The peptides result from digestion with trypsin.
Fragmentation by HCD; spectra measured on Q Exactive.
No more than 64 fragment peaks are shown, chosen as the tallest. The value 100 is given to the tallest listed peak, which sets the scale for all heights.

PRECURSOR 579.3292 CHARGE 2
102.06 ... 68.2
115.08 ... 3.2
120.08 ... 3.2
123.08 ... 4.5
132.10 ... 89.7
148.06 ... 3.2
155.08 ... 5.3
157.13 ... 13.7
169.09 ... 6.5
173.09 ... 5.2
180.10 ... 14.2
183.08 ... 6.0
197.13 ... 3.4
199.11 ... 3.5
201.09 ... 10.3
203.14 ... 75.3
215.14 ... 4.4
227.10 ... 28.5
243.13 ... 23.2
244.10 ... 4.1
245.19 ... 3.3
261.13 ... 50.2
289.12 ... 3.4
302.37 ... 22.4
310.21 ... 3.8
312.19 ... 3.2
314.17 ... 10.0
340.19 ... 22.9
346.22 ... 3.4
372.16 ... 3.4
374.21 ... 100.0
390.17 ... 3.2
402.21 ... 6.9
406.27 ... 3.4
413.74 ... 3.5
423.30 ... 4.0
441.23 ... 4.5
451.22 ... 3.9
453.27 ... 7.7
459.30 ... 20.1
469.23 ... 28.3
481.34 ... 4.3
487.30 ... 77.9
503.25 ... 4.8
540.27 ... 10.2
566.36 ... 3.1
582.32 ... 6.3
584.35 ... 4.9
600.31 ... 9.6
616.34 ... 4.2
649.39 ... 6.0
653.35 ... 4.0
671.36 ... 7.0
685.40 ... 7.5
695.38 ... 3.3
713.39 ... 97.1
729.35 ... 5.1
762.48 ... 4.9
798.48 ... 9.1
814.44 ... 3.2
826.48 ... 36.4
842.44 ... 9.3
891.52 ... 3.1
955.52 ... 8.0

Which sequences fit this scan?
LM(ox)LLPEIEAL
Conf.: almost certain, 99%
Other candidates: nothing close

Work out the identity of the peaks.
102.06 → E immonium
132.10 → y1
173.09 → EA-28 internal
183.08 → EA-18 internal
197.13 → b2-64
199.11 → PE-28 internal
201.09 → EA internal
203.14 → y2
215.14 → EI-28 internal
227.10 → PE internal
243.13 → EI internal
261.13 → b2
310.21 → b3-64
314.17 → y3-18
340.19 → LPE internal
346.22 → a3
374.21 → b3
423.30 → b4-64
453.27 → LLPE internal
459.30 → a4
469.23 → PEIE internal
487.30 → b4
540.27 → PEIEA internal
584.35 → b5
649.39 → b6-64
653.35 → y6-18
671.36 → y6
685.40 → a6
695.38 → b6-18
713.39 → b6
762.48 → b7-64
798.48 → a7
826.48 → b7
891.52 → b8-64
955.52 → b8

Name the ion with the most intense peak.
m/z 374.21 is identified as b3, representing the first 3 residues (LML), charge 1+.

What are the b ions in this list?
b2, b3, b4, b5, b6, b7 and b8.